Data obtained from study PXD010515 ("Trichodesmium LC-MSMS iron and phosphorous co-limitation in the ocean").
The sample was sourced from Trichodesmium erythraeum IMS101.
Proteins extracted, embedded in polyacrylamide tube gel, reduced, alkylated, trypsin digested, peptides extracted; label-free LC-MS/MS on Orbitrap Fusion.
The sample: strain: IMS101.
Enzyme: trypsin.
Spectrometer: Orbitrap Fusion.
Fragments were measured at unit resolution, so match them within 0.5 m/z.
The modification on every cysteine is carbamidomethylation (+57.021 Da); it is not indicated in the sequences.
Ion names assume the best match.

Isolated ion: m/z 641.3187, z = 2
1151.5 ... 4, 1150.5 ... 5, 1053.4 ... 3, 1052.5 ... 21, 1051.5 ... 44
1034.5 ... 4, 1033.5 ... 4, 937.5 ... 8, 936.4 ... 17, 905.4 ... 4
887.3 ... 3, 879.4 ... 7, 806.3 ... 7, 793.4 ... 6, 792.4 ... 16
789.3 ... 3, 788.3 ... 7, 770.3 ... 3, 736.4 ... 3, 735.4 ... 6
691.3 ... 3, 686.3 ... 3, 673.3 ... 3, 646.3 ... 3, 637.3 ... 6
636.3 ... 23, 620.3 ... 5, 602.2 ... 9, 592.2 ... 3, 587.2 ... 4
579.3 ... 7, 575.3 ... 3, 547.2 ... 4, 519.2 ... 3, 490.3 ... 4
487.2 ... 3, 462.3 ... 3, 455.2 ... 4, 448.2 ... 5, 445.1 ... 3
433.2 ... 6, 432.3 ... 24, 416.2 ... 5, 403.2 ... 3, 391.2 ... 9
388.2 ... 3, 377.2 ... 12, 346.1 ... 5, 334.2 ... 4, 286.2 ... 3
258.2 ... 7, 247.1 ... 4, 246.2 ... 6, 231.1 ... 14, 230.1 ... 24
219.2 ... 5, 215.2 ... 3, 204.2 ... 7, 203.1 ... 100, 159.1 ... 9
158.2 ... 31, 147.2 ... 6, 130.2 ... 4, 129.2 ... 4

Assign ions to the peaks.
147.2 (y1), 246.2 (y2), 432.3 (y3), 579.3 (y4), 636.3 (y5), 735.4 (y6), 792.4 (y7), 879.4 (y8), 936.4 (y9), 1051.5 (y10), 1150.5 (y11), 231.1 (b2), 346.1 (b3), 403.2 (b4), 490.3 (b5), 547.2 (b6), 646.3 (b7), 1033.5 (y10-H2O), 203.1 (a2), 462.3 (a5), 519.2 (a6), 159.1 (imm W), 433.2 (y3 13C), 637.3 (y5 13C), 736.4 (y6 13C), 793.4 (y7 13C), 937.5 (y9 13C), 1052.5 (y10 13C), 1151.5 (y11 13C)

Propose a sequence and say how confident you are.
MVDGSGVGFWVK
Confidence: very high, 99%
Alternative assignments: none

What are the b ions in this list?
b2, b3, b4, b5, b6 and b7.

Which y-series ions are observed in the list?
y1, y2, y3, y4, y5, y6, y7, y8, y9, y10 and y11.